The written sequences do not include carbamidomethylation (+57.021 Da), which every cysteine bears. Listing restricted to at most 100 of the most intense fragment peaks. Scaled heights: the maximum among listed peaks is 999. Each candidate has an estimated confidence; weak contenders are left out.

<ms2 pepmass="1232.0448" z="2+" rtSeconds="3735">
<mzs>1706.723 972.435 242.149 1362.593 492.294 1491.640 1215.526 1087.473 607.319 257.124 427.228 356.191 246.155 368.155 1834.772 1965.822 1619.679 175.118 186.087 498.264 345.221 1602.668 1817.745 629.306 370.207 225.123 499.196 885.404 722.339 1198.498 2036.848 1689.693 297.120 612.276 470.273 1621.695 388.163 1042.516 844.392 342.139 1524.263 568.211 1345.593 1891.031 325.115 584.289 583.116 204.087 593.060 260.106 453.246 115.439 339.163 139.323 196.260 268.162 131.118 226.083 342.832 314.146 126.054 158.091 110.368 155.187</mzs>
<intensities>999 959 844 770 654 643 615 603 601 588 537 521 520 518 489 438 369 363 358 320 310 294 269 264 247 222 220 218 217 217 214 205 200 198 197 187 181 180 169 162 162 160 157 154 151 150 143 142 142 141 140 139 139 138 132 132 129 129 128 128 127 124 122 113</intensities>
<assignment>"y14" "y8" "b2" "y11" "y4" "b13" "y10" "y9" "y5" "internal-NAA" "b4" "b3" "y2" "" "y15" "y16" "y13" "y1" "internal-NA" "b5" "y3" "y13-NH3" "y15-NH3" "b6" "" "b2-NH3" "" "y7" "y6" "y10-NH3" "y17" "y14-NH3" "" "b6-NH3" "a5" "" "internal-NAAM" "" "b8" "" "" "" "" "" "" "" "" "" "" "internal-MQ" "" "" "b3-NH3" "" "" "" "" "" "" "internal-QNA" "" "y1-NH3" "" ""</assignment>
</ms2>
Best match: LQNAAMQSQEFQDSYDDFVAR (secure)
Calculated mass: 2462.0809 Da
Explained intensity: 77%
Backbone bonds with an ion: 18 of 20
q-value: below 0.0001
Order not shown by the fragments: L1-Q2, Q9-E10

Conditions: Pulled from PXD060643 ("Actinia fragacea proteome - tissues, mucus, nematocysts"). Sample origin: Actinia fragacea. Conditions of this sample: material: nematocysts; extract: SDT buffer protein extract, trypsin digest. The proteins underwent trypsin digestion. Measurements were performed with Q Exactive HF as the instrument.